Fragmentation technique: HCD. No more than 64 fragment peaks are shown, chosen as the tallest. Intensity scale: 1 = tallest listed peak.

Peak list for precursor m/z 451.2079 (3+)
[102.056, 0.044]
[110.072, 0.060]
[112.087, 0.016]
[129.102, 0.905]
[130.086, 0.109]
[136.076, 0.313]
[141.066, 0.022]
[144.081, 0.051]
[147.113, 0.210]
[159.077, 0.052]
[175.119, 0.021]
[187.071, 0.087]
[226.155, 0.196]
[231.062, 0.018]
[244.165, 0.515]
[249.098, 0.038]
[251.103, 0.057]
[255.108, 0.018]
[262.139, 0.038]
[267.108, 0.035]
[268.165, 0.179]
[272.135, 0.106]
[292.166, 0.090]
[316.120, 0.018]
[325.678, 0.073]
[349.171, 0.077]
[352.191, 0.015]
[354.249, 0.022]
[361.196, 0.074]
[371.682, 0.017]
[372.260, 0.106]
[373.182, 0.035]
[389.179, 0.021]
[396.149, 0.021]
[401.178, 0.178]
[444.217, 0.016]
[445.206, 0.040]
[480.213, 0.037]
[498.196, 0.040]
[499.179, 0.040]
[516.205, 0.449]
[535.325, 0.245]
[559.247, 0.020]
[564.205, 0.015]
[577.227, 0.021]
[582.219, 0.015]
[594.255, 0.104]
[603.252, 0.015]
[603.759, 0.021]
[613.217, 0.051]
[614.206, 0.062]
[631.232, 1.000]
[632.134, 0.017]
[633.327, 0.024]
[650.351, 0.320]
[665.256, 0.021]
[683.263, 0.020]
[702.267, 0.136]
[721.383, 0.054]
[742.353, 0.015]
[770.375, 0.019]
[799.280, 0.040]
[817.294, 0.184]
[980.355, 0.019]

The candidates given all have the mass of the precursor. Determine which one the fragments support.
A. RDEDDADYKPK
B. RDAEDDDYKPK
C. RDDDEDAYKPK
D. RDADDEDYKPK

Answer: A

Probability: 0.99
Peak labels: b5 = 631.232 | y1-H2O = 129.102 | y2 = 244.165 | b4 = 516.205 | y5 = 650.351 | imm. Y = 136.076 | y4 = 535.325 | y1 = 147.113 | y2-H2O = 226.155 | b7 = 817.294 | y4^2 = 268.165 | b3 = 401.178 | b6 = 702.267 | y1-NH3 = 130.086 | y3 = 372.260 | b2 = 272.135 | b10-H2O^2 = 594.255 | int YK = 292.166 | int DA = 187.071 | y6^2 = 361.196 | y5^2 = 325.678 | b5-NH3 = 614.206 | y6 = 721.383 | int DA-CO = 159.077 | b5-H2O = 613.217 | imm. E = 102.056 | b4-H2O = 498.196 | b4-NH3 = 499.179 | b7-H2O = 799.280 | precursor-H2O^3 = 445.206 | a3 = 373.182 | y5-NH3 = 633.327 | y3-H2O = 354.249 | b10^2 13C = 603.759 | b8 = 980.355 | b5^2 = 316.120 | int DD = 231.062 | b2-NH3 = 255.108 | imm. R-NH3 = 112.087 | y6-H2O^2 = 352.191 | b10^2 = 603.252
Likely also present: EHEADTANMSDK (3+), giving y2 = 262.139 | b2 = 267.108 | y3 = 349.171 | b3 = 396.149 | y4 = 480.213 | b5 = 582.219 | b6 = 683.263